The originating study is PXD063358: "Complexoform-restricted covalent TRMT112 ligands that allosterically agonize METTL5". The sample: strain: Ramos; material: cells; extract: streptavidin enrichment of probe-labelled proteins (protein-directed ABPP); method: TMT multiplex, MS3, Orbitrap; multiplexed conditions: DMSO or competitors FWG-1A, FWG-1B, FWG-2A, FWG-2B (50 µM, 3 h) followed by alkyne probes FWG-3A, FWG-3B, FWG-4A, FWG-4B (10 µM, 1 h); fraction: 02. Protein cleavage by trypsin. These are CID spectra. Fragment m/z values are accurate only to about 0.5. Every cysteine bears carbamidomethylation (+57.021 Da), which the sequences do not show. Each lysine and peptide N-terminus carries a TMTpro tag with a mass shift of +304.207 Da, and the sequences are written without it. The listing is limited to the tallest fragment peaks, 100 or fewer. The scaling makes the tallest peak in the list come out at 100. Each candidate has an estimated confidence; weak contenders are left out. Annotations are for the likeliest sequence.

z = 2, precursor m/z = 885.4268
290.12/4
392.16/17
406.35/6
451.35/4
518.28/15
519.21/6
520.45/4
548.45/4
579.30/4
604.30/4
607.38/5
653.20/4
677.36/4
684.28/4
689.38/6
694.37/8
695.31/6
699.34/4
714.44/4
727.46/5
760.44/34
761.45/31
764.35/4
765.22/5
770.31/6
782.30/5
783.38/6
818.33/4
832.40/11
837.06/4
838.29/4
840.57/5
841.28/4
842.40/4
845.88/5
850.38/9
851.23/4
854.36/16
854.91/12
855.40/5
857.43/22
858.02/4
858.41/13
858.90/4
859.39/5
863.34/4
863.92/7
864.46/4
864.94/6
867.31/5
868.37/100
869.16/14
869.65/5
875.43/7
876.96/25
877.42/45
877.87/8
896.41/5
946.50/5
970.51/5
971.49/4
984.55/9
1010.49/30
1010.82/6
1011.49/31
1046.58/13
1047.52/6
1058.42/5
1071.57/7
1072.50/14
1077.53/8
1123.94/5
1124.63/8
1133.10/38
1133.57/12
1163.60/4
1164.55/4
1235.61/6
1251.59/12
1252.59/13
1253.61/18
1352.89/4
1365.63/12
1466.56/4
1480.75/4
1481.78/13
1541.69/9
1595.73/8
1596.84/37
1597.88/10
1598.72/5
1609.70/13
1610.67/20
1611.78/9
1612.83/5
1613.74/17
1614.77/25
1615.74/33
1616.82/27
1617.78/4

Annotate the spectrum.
{"290.12": "y2 +DR", "518.28": "y4 +VE", "760.44": "y6 +LE", "875.43": "y7 +D", "1163.60": "y10 +SSN", "406.35": "b1 +T", "607.38": "b3 +NS", "694.37": "b4 +S", "1010.49": "b7 +SND", "1252.59": "b9 +LE", "1480.75": "b11 +VE", "1595.73": "b12 +D", "857.43": "y7-H2O", "1058.42": "y9-H2O", "677.36": "b4-NH3", "764.35": "b5-NH3", "1235.61": "b9-NH3", "579.30": "a3", "519.21": "y4 M+1"}

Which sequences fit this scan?
* TNSSSNDLEVEDR [0.99]

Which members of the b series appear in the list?
b1, b3, b4, b7, b9, b11 and b12.

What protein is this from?
Spindle and kinetochore-associated protein 3 (SKA3, Q8IX90), residues 315 to 327.

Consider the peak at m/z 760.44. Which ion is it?
The identity of the m/z 760.44 peak is y6: the last 6 residues (LEVEDR), charge 1+.

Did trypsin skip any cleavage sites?
None were missed.